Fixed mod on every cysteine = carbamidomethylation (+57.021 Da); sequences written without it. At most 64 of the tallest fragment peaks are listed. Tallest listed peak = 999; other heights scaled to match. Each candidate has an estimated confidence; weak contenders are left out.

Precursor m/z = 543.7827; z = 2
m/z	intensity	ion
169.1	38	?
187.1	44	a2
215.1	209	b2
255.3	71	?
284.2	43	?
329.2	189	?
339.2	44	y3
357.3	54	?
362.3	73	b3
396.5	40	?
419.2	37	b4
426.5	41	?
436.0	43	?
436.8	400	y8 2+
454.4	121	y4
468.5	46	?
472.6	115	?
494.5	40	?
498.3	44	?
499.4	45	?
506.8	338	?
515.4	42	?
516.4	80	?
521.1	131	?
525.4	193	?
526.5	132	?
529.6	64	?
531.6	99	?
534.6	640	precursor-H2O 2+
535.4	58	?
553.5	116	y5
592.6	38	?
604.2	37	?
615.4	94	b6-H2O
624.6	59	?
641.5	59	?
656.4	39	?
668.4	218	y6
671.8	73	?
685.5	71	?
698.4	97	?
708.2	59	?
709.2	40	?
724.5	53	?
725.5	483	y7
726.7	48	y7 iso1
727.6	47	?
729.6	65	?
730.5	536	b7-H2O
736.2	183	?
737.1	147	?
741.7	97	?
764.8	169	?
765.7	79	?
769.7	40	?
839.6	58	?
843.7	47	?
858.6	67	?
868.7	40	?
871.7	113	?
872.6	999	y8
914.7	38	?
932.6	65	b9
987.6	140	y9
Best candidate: VDFGDVDALK(+8.01) - firm
Formula: C42[13C]6H75N9[15N]2O17
Error: +2.2 ppm
Explained intensity: 53%
Bond coverage: 8 of 9
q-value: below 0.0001
Protein: Ornithine aminotransferase 2 (rocD2, P60297)
Protein's organism: Staphylococcus aureus
Measured neutral mass: 1085.551 Da
Order not fixed by the main ion series: A8-L9

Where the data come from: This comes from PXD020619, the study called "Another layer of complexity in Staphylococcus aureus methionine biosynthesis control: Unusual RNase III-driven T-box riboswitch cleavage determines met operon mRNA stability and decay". Sample: Staphylococcus aureus subsp. aureus str. Newman. The protease used was trypsin. Which fragmentation method? CID. Expect fragment mass errors of up to 0.5 m/z.